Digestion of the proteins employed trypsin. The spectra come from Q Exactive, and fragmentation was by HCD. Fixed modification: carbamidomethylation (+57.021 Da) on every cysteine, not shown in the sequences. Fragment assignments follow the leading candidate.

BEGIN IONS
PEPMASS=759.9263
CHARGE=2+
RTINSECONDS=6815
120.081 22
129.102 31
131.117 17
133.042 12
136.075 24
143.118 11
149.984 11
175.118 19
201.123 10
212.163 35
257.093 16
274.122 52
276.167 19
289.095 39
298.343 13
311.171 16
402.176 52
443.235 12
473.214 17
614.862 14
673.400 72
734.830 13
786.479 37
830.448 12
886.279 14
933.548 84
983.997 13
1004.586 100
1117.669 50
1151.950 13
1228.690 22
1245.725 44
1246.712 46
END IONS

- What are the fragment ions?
  1004.586 y9, 933.548 y8, 673.400 y6, 274.122 b2, 402.176 b3, 1117.669 y10, 1245.725 y11, 289.095 int(CQ), 786.479 y7, 120.081 immonium F, 1228.690 y11-NH3, 175.118 y1, 276.167 y2, 473.214 int(CQLA), 133.042 immonium C(cam), 201.123 int(VT)

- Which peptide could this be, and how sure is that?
  ICQLAFLGQIVTR - 99%

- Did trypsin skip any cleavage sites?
  None.

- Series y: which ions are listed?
  y1, y2, y6, y7, y8, y9, y10 and y11.

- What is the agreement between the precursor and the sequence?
  By calculation the m/z is 759.9267, which means an error of -0.5 ppm.

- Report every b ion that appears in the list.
  b2 and b3.